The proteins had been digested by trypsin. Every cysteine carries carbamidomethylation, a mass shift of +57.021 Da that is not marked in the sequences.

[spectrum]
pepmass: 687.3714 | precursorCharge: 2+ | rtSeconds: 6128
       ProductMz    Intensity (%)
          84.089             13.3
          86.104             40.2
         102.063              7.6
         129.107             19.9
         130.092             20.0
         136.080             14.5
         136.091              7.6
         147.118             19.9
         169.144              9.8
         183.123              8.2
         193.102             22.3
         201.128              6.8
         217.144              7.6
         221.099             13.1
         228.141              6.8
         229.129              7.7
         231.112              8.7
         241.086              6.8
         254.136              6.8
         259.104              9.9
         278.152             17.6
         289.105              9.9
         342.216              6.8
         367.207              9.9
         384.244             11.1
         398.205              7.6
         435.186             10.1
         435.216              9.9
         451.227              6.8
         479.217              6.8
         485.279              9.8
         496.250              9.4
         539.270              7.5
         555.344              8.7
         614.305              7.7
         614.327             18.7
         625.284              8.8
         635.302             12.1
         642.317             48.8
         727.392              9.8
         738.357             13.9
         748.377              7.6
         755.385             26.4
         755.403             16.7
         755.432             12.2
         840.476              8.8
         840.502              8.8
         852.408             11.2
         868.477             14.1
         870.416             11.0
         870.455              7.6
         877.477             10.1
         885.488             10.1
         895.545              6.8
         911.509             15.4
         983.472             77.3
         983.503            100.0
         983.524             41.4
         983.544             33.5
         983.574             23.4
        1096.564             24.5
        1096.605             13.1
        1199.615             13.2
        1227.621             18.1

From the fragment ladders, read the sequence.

Precursor at m/z 687.3714 and 2+, hence neutral mass 1372.728 Da.

b ladder (N-terminus first), start = proton (1.007):
b2 228.141: +227.134 = a mass that would fit A + R, or L/I + N, or Q + V
b3 384.244: +156.103 = R
b5 642.317: +258.073 = a gap consistent with E + E
b6 755.403: +113.086 = L/I
b7 868.477: +113.074 = L/I
b8 983.524: +115.047 = D
b9 1096.605: +113.081 = L/I
Between the last b ion and the whole peptide (MH+ - H2O): 259.12 = a mass that would fit K + M

These singly charged ions give only part of the sequence: [227.134 Da]R[258.073 Da]LLDL[259.12 Da]. Any L could be I.

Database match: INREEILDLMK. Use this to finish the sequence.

227.134 Da is IN, whose residues add up to 227.127.
258.073 Da is EE, whose residues add up to 258.085.
259.12 Da is MK, whose residues add up to 259.135.
Whole peptide: calculated 1372.738 Da, measured 1372.728.

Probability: 99%
Assignments: 147.118 (y1), 278.152 (y2), 228.141 (b2), 384.244 (b3), 642.317 (b5), 755.403 (b6), 868.477 (b7), 983.524 (b8), 1096.605 (b9), 1227.621 (b10), 614.327 (b10^2), 367.207 (b3-NH3), 496.250 (b4-NH3), 625.284 (b5-NH3), 738.357 (b6-NH3), 840.502 (a7)